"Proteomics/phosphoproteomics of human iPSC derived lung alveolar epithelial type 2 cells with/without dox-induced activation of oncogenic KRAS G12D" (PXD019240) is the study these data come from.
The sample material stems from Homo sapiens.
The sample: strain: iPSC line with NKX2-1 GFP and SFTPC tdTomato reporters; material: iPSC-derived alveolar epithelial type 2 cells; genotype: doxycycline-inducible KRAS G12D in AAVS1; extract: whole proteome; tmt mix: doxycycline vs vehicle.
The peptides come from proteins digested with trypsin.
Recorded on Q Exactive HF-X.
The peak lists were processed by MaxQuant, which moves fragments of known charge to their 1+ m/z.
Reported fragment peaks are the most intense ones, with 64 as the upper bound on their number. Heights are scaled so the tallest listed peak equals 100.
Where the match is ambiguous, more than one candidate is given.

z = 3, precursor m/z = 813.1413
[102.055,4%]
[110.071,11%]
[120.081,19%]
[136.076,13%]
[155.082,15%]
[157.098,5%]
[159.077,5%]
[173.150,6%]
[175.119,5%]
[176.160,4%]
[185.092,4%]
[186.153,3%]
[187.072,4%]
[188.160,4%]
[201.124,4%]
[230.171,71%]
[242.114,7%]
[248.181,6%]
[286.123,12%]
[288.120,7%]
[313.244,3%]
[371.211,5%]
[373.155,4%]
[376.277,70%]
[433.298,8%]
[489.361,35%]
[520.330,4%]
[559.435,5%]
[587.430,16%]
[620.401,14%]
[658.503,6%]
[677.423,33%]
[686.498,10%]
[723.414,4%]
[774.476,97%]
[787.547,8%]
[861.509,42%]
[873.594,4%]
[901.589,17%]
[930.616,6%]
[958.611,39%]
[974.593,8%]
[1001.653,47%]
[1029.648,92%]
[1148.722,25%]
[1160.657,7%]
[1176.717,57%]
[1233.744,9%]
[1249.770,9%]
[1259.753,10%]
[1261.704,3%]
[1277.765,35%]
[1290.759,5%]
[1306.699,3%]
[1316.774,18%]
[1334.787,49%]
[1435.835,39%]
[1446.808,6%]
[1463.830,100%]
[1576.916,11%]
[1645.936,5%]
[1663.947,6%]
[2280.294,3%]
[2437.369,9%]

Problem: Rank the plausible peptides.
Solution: (tmt)-K(tmt)VTNGAFTGEISPGMIK(tmt)
Confidence: very high

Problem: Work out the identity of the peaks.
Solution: 102.055 = immonium E, 120.081 = immonium F, 155.082 = int PG, 157.098 = int SP-CO, 159.077 = int TG, 185.092 = int SP, 187.072 = int GE, 201.124 = int VT, 230.171 = whole tag, 242.114 = int SPG, 286.123 = int PGM, 288.120 = int TGE, 373.155 = int SPGM, 376.277 = y1, 489.361 = y2, 559.435 = a1, 587.430 = b1, 620.401 = y3, 658.503 = a2, 677.423 = y4, 686.498 = b2, 723.414 = b10-H2O^2, 774.476 = y5, 787.547 = b3, 861.509 = y6, 873.594 = a4, 901.589 = b4, 930.616 = a5, 958.611 = b5, 974.593 = y7, 1001.653 = a6, 1029.648 = b6, 1148.722 = a7, 1160.657 = y9, 1176.717 = b7, 1249.770 = a8, 1259.753 = b8-H2O, 1261.704 = y10, 1277.765 = b8, 1316.774 = b9-H2O, 1334.787 = b9, 1435.835 = a10, 1446.808 = b10-NH3, 1463.830 = b10, 1576.916 = b11, 1645.936 = b12-H2O, 1663.947 = b12

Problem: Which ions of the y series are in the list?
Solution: y1, y2, y3, y4, y5, y6, y7, y9 and y10.

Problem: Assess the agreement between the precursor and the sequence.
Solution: m/z calculated: 813.1412. Resulting error: +0.1 ppm.

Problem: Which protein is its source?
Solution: Triosephosphate isomerase (TPI1, P60174), residues 69 to 85.

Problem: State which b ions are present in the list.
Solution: b1, b2, b3, b4, b5, b6, b7, b8, b9, b10, b11 and b12.